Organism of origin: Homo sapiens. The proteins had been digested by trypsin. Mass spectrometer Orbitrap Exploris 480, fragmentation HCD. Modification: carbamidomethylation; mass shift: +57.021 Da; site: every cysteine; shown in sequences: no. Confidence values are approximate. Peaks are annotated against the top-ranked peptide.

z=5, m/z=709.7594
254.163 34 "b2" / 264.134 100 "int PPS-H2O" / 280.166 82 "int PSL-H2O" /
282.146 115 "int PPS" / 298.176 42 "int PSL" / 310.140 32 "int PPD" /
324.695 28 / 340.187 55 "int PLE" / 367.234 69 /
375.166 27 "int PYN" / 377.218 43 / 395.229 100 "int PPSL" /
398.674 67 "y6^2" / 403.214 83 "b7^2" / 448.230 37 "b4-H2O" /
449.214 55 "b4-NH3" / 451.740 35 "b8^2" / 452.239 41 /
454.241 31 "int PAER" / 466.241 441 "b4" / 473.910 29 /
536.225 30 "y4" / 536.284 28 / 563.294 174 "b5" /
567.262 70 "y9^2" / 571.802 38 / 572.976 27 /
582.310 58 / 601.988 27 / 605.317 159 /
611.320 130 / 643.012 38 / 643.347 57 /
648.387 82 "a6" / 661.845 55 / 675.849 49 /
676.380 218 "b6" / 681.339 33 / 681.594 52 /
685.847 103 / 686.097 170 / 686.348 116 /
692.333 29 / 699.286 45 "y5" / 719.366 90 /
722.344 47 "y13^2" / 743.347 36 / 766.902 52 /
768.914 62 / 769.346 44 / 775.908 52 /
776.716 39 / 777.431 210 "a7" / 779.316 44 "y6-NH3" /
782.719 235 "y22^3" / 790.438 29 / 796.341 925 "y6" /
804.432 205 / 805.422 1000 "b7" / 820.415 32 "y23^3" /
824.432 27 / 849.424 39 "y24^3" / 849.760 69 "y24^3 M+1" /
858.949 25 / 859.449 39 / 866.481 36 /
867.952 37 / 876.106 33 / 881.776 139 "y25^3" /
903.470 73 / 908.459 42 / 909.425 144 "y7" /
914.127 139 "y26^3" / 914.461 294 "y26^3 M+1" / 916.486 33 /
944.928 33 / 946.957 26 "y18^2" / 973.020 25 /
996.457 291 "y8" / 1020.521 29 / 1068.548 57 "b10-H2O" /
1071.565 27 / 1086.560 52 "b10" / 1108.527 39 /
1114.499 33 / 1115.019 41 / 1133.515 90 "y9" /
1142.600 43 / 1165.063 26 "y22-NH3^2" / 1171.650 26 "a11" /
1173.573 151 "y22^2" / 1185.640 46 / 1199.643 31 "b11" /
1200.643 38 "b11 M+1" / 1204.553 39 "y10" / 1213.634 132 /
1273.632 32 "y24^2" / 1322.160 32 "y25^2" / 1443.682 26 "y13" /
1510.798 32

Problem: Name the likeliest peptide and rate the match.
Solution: RPPDPLEPPSLPAERPGPPTPAAAHSIPYNSCR
How sure: 0.99
Also possible: nothing close

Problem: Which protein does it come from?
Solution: Mitochondrial antiviral-signaling protein (MAVS, Q7Z434), residues 102 to 134.

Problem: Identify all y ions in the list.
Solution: y4, y5, y6, y7, y8, y9, y10, y13, y18, y22, y23, y24, y25 and y26.

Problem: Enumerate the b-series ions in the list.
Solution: b2, b4, b5, b6, b7, b8, b10 and b11.

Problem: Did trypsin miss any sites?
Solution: No.